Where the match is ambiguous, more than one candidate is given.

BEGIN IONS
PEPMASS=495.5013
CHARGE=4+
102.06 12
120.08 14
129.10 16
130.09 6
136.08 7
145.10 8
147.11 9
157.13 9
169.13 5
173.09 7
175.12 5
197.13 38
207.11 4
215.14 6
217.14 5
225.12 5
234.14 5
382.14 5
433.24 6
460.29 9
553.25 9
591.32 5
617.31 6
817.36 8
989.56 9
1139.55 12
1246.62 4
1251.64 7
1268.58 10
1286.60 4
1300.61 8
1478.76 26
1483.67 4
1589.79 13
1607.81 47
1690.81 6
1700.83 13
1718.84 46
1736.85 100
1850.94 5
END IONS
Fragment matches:
* 147.11 = y1+ +K
* 234.14 = y2+ +S
* 433.24 = y4+ +AQ
* 1478.76 = y13+
* 1607.81 = y14+ +E
* 1736.85 = y15+ +E
* 617.31 = y16+++ +L
* 129.10 = y1-H2O+
* 130.09 = y1-NH3+
* 173.09 = y3-NH3++
* 1589.79 = y14-H2O+
* 1718.84 = y15-H2O+
* 225.12 = b2-H2O+
* 1139.55 = b10-H2O+
* 1268.58 = b11-H2O+
* 102.06 = a1+
* 215.14 = a2+
* 120.08 = immonium F
Leading candidate: ELEEARASRDEIFAQSK
Posterior probability: 99%
Mods: none
Theoretical neutral mass: 1977.9756 Da
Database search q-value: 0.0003
Protein: Myosin-10 (MYH10, P35580)
Order taken from the database: A5-F13, A14-Q15

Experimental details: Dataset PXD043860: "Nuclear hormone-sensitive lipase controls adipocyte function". Organism of origin: Homo sapiens. Proteins were subjected to digestion with trypsin. The spectra were recorded on Q Exactive. Fragment peaks have been charge-reduced to 1+ wherever their charge could be determined.